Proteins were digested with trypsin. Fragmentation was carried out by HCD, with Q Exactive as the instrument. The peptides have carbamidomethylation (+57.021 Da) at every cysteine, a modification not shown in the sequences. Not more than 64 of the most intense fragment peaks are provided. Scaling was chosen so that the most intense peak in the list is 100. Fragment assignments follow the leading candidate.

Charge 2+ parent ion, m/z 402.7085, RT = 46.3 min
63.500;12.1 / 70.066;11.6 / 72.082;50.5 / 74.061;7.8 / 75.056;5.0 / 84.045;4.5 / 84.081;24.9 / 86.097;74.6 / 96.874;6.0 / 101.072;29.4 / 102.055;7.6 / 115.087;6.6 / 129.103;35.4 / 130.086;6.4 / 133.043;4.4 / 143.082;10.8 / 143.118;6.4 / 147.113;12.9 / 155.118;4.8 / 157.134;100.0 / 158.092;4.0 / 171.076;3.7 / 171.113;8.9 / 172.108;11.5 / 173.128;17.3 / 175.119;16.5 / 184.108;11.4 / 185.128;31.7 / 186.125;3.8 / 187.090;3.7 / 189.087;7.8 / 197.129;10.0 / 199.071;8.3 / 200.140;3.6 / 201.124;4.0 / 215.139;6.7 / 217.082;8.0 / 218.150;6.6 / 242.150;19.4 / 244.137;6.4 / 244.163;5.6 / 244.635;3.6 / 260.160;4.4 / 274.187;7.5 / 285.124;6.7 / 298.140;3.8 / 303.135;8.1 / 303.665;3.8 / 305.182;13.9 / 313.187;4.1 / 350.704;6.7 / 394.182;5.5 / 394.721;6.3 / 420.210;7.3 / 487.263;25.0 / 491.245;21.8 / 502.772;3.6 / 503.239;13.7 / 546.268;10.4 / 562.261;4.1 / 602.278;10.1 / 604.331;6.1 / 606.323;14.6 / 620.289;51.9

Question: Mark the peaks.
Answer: 84.045 E-H2O immonium | 84.081 K-NH3 immonium | 86.097 L/I immonium | 102.055 E immonium | 129.103 y(1)-H2O | 130.086 y(1)-NH3 | 147.113 y(1) | 157.134 a(2) | 185.128 b(2) | 200.140 y(2)-H2O | 201.124 y(2)-NH3 | 218.150 y(2) | 305.182 y(3) | 420.210 y(4) | 491.245 y(5) | 602.278 y(6)-H2O | 620.289 y(6)

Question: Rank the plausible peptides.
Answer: ALEADSAK, probability 99%

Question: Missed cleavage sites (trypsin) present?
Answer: No missed sites.